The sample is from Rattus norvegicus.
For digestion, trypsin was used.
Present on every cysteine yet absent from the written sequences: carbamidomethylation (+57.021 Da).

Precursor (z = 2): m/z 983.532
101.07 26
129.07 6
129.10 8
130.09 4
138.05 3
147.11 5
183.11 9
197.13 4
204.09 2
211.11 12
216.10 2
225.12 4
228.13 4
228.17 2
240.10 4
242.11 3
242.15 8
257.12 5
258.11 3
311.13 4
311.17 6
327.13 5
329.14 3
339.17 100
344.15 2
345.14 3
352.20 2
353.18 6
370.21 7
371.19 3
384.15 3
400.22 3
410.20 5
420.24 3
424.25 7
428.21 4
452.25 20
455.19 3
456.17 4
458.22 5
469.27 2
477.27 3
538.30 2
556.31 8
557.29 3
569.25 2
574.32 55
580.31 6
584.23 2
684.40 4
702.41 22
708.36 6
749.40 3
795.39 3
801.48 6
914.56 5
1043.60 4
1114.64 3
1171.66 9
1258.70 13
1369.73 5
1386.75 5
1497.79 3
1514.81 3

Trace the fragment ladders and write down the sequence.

The precursor is at m/z 983.532, its charge is 2+, and its neutral mass is 1965.049 Da.

y series, C-terminal residue first, counted from water plus a proton (19.018):
y1 147.11: +128.09 = K
y? 420.24: +273.13 = tentatively C(+57.02) + L/I, or S + W, order unknown
y? 477.27: +57.03 = G
y? 574.32: +97.05 = P
y? 702.41: +128.09 = K
y? 801.48: +99.07 = V
y? 914.56: +113.08 = L/I
y? 1043.60: +129.04 = E
y? 1114.64: +71.04 = A
y? 1171.66: +57.02 = G
y? 1258.70: +87.04 = S
y? 1386.75: +128.05 = Q
y? 1514.81: +128.06 = Q
What is left from the last y ion to MH+: 451.25 = residues left unassigned

b ions: N-terminus first, starting mass one proton (1.007):
b? 211.11: +210.10 = residues left unassigned
b? 339.17: +128.06 = Q
b? 452.25: +113.08 = L/I
b? 580.31: +128.06 = Q
b? 708.36: +128.05 = Q
b? 795.39: +87.03 = S

These steps get as far as {210.10}QLQQSGAELVKPG{273.13}K, leaving the gaps open. Each L may be isoleucine.

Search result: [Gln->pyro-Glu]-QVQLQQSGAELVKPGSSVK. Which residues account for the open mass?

210.10 Da is [Gln->pyro-Glu]-QV, whose residues add up to 210.100.
273.13 Da is SSV, whose residues add up to 273.132.
Its calculated mass is 1965.053 Da, and the precursor gives 1965.049.

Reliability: 99%
Peaks accounted for:
101.07	immonium Q
129.07	internal-GA
129.10	y1-18
130.09	y1-17
147.11	y1
183.11	a2
211.11	b2
216.10	internal-QS
228.13	internal-VQ
228.17	y2-18
240.10	internal-GAE-18
242.11	internal-PGS
242.15	internal-QL
257.12	internal-QQ
258.11	internal-GAE
311.17	a3
329.14	internal-PGSS
339.17	b3
344.15	internal-QQS
345.14	internal-SGAE
370.21	internal-QLQ
371.19	internal-GAEL
420.24	y4
424.25	a4
428.21	internal-PGSSV
452.25	b4
469.27	internal-VQLQ
477.27	y5
556.31	y6-18
557.29	y6-17
574.32	y6
580.31	b5
684.40	y7-18
702.41	y7
708.36	b6
749.40	y15-17(2+)
795.39	b7
801.48	y8
914.56	y9
1043.60	y10
1114.64	y11
1171.66	y12
1258.70	y13
1369.73	y14-17
1386.75	y14
1497.79	y15-17
1514.81	y15